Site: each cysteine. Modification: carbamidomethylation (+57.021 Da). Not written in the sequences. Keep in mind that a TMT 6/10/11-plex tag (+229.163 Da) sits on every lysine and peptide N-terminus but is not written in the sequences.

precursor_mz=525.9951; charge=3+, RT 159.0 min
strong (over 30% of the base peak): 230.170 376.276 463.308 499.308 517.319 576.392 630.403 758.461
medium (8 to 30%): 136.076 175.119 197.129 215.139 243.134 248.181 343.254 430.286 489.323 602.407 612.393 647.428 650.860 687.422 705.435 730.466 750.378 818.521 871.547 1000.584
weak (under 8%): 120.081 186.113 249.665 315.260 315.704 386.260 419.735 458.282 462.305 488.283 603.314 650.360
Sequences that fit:
#1 LSSLQLELSK 0.99
Molecular formula: C65[13C]8H128N14[15N]2O21
Monoisotopic mass: 1574.9649 Da
Precursor mass error: -0.9 ppm
Matched intensity: 82%
Bond coverage: 9 of 9
Protein match: Valine--tRNA ligase, mitochondrial (VARS2, Q5ST30)
Position in protein: 1031-1040
Protein's organism: Homo sapiens
Order taken from the database: none
Interpreted peaks: 376.276 (y1+), 463.308 (y2+), 576.392 (y3+), 705.435 (y4+), 818.521 (y5+), 343.254 (b1+), 430.286 (b2+), 517.319 (b3+), 630.403 (b4+), 758.461 (b5+), 871.547 (b6+), 1000.584 (b7+), 687.422 (y4-H2O+), 499.308 (b3-H2O+), 612.393 (b4-H2O+), 315.260 (a1+), 489.323 (a3+), 602.407 (a4+), 730.466 (a5+), 215.139 (int LE-CO), 243.134 (int LE), 230.170 (intact tag)

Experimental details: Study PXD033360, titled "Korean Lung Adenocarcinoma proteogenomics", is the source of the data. Organism(s): Homo sapiens. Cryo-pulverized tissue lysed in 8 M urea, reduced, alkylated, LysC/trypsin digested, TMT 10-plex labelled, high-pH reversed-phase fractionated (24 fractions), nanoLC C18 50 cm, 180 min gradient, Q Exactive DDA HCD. Sample details: material: lung tissue; clinical group: never-smoker lung adenocarcinoma without EGFR or ALK alteration; extract: tryptic peptides, high-pH reversed-phase fraction, global proteome; fraction: 19. Enzyme used for proteolysis: trypsin. The peptide ions were fragmented by HCD; the mass spectrometer was Q Exactive.